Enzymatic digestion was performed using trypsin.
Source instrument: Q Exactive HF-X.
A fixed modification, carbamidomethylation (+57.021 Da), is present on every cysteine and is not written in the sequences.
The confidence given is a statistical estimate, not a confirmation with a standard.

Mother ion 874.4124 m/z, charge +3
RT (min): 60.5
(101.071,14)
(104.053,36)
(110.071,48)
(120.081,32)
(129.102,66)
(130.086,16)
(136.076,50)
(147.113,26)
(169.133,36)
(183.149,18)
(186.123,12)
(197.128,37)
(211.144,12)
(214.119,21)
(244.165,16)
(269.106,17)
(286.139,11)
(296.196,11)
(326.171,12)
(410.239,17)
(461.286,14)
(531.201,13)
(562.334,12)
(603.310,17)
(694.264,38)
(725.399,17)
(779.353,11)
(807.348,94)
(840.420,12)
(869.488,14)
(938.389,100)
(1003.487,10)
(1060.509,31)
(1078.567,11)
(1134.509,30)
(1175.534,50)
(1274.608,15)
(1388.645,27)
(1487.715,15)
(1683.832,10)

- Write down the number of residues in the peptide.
  21 residues in total.

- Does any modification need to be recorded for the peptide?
  No.

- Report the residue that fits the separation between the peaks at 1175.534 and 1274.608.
  The two peaks differ by 99.074; this matches valine (V), residue mass 99.068.

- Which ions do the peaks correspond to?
  147.113 is y1 | 461.286 is y3 | 562.334 is y4 | 725.399 is y5 | 840.420 is y6 | 1003.487 is y7 | 1060.509 is y8 | 1175.534 is y9 | 1274.608 is y10 | 1388.645 is y11 | 1487.715 is y12 | 1683.832 is y14 | 269.106 is b2 | 531.201 is b4 | 694.264 is b5 | 807.348 is b6 | 938.389 is b7 | 1134.509 is b9 | 129.102 is y1-H2O | 130.086 is y1-NH3 | 779.353 is a6 | 169.133 is internal-PV-CO | 186.123 is internal-VN-CO | 197.128 is internal-PV | 214.119 is internal-VN | 296.196 is internal-PVV | 410.239 is internal-PVVN | 104.053 is immonium M | 110.071 is immonium H | 120.081 is immonium F | 136.076 is immonium Y

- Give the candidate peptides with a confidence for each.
  HMDFYIMPVVNVDGYDYTWKK - very strong

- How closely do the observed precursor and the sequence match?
  Taking 874.4116 as the calculated m/z, the error equals +0.9 ppm.

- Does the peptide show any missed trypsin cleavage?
  Count: 1. Location: after K20.

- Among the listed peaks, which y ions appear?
  y1, y3, y4, y5, y6, y7, y8, y9, y10, y11, y12 and y14.

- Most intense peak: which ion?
  m/z 938.389 corresponds to b7, i.e. the first 7 residues (HMDFYIM), charge 1+.